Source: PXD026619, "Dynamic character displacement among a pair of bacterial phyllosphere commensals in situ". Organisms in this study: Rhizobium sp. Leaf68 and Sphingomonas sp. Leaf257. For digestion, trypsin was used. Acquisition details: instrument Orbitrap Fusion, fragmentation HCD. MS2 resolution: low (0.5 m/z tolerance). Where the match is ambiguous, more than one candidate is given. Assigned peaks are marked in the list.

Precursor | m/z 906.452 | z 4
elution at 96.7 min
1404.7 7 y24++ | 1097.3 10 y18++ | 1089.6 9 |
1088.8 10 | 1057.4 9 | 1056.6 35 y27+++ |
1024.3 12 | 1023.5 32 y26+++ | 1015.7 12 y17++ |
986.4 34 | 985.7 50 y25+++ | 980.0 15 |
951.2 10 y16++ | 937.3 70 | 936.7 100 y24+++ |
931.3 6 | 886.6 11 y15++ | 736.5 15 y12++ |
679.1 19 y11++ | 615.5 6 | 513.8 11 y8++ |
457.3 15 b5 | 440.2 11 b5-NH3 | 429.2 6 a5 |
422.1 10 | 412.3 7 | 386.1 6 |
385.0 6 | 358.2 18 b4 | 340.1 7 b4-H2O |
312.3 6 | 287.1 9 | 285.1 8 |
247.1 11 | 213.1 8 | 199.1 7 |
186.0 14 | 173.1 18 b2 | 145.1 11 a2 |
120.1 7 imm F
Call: ATGQVVLFPGYLALYEEGQDDSQDEEARRLPR - 90%
Matched intensity: 61%
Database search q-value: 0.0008
Protein: DNA topoisomerase 1 (topA, A0ABU5LTK6)
Location: 397-428
Observed mass: 3621.779 Da